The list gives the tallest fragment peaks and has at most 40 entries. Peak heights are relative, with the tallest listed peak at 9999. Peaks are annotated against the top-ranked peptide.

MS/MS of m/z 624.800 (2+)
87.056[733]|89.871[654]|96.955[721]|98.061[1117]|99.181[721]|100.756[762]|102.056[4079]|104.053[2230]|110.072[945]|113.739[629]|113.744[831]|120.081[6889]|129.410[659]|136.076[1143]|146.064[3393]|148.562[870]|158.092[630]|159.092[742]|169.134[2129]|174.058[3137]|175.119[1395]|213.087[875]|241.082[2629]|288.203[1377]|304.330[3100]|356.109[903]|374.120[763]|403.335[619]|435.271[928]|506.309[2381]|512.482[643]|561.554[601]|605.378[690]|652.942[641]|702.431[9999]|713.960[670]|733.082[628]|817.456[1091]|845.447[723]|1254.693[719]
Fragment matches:
* 102.056 = E immonium
* 104.053 = M immonium
* 120.081 = F immonium
* 146.064 = a1
* 158.092 = y1-NH3
* 174.058 = b1
* 175.119 = y1
* 213.087 = DP internal
* 288.203 = y2
* 356.109 = EED-H2O internal
* 374.120 = EED internal
* 435.271 = y3
* 506.309 = y4
* 605.378 = y5
* 702.431 = y6
* 817.456 = y7
Likeliest peptide: [Acetyl]-MEEDPVAFLR
Match confidence: 0.99
Bonds covered: 8 of 9
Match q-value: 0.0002
Stretches of unproven order: none

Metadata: Proteins were subjected to digestion with trypsin. Run on Q Exactive.